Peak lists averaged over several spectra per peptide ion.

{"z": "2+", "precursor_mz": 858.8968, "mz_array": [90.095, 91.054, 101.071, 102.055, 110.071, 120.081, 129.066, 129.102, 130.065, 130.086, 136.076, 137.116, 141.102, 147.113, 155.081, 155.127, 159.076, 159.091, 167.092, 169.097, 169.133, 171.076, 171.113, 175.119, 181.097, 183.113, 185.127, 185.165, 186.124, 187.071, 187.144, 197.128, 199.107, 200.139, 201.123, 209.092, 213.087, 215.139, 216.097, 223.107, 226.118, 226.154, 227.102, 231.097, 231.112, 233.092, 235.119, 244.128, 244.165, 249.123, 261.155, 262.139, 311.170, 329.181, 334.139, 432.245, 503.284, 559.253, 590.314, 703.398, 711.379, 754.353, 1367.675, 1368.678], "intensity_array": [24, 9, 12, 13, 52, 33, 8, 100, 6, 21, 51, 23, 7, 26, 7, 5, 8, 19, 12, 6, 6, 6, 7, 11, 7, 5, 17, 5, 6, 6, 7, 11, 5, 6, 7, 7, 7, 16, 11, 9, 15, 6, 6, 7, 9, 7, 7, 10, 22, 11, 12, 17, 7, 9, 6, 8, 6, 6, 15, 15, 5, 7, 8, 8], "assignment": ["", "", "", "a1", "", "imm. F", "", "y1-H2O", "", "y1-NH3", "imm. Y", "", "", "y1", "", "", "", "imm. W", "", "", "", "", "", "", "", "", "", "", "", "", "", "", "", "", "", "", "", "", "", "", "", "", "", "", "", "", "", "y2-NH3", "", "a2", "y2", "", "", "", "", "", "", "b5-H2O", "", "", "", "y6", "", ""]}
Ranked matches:
* EFKGDVSAEYGSWNK 0.60

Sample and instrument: Organism(s): Escherichia coli. The technique used to fragment the peptides was HCD.